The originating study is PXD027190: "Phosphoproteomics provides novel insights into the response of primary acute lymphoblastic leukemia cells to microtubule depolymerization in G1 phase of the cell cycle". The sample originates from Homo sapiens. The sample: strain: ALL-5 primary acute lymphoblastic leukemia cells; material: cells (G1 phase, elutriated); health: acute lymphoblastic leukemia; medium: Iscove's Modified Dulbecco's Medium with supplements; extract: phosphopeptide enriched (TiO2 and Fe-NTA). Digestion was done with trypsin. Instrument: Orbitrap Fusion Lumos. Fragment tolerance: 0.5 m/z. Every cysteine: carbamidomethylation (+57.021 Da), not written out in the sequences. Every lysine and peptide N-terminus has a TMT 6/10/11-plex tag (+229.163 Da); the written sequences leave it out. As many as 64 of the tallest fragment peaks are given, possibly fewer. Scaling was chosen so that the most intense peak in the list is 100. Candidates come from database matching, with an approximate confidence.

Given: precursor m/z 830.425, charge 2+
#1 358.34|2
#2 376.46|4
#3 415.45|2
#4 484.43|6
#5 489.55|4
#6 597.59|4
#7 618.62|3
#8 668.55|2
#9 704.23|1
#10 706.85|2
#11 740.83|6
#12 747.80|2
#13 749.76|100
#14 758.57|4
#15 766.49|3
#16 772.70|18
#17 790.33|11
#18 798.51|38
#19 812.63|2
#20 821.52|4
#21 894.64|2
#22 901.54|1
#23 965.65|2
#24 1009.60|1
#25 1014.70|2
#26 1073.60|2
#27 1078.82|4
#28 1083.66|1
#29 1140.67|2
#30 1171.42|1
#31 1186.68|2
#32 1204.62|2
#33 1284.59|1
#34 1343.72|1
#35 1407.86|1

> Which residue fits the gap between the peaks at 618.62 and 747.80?
Gap: 129.18 | Match: glutamate (E) | Residue mass: 129.04

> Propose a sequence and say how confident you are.
QGS[+79.9663]LAM[+15.9949]EELK, probability 0.99

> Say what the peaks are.
484.43 [b3-H3PO4+], 1078.82 [y7+], 489.55 [y2+], 376.46 [y1+], 821.52 [parent-H2O++], 597.59 [b4-H3PO4+], 618.62 [y3+], 766.49 [b5+], 965.65 [y6+], 747.80 [y4+], 668.55 [b5-H3PO4+], 415.45 [b2+], 1073.60 [b8-H3PO4+], 1186.68 [b9-H3PO4+]

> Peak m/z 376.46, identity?
m/z 376.46 is identified as y1+, representing the last residue (K), charge 1+.

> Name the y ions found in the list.
y1, y2, y3, y4, y6 and y7.